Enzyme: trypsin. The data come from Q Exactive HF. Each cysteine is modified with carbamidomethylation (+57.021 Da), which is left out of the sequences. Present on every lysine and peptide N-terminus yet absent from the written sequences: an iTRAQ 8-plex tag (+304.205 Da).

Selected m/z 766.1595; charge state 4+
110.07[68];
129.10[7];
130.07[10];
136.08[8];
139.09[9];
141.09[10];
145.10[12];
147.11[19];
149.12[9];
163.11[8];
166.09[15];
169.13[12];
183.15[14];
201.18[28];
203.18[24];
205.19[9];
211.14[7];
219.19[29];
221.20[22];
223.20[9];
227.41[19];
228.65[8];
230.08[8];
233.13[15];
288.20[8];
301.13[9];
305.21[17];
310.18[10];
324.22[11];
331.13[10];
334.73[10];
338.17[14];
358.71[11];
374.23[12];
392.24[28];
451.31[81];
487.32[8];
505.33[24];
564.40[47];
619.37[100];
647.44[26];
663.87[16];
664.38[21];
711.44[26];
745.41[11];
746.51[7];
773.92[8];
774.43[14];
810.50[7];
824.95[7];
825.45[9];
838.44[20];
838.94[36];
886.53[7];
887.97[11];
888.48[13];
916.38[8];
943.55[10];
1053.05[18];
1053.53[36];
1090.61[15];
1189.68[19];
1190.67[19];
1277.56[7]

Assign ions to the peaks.
451.31	y1 +K
564.40	y2 +L
711.44	y3 +M(+15.99)
810.50	y4 +V
392.24	b1 +S
505.33	b2 +I
619.37	b3 +N
886.53	b6 +PLG
943.55	b7 +G
1090.61	b8 +F
1189.68	b9 +V
663.87	b10²⁺ +H
745.41	b11²⁺ +Y
773.92	b12²⁺ +G
838.44	b13²⁺ +E
887.97	b14²⁺ +V
1053.05	b17²⁺ +TND
647.44	y3-CH4SO
487.32	b2-H2O
183.15	internal PL-CO
211.14	internal PL
230.08	internal ND
110.07	immonium H
136.08	immonium Y
305.21	intact tag
664.38	b10²⁺+i
774.43	b12²⁺+i
838.94	b13²⁺+i
888.48	b14²⁺+i

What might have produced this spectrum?
SINPLGGFVHYGEVTNDFVM(+15.99)LK 99%

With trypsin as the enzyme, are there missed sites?
The peptide contains none.